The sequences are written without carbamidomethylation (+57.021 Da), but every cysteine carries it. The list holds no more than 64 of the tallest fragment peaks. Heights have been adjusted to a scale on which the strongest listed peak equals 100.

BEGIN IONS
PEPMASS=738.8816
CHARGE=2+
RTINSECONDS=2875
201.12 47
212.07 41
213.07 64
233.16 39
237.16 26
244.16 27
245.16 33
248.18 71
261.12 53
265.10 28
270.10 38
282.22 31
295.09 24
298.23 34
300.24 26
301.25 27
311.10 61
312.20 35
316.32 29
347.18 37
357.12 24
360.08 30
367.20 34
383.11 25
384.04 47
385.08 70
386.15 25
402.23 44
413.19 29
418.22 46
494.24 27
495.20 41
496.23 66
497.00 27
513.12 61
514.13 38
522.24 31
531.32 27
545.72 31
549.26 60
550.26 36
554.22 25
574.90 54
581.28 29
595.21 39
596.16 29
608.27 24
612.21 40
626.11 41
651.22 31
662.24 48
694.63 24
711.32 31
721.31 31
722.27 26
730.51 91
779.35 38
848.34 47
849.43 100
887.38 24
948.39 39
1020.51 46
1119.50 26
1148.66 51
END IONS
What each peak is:
248.18: y2
347.18: y3
418.22: y4
549.26: y5
662.24: y6
848.34: y7
402.23: b4
531.32: y5-18
270.10: b3-17
384.04: b4-18
385.08: b4-17
513.12: b5-17
386.15: b4-17+i
Suggested sequence: QGTDQVWLMAVTK - 99%
Modifications: none
Formula: C65H105N17O20S
Theoretical neutral mass: 1475.7442 Da
Cleavages seen: 7 of 12
Species: Bacillus subtilis
Measured neutral mass: 1475.749 Da
Order not shown by the fragments: Q1-D4, Q5-V6, T12-K13

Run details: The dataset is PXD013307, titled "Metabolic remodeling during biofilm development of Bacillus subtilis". Organism of origin: Bacillus subtilis subsp. subtilis NCIB 3610 = ATCC 6051 = DSM 10. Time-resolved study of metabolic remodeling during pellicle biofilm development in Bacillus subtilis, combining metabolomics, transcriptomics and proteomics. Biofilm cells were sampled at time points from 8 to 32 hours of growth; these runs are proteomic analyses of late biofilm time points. Conditions of this sample: strain: NCIB 3610; material: pellicle biofilm cells; time: 32 h. The digestion used trypsin. Frag. method: HCD. Fragments were measured at unit resolution, so match them within 0.5 m/z.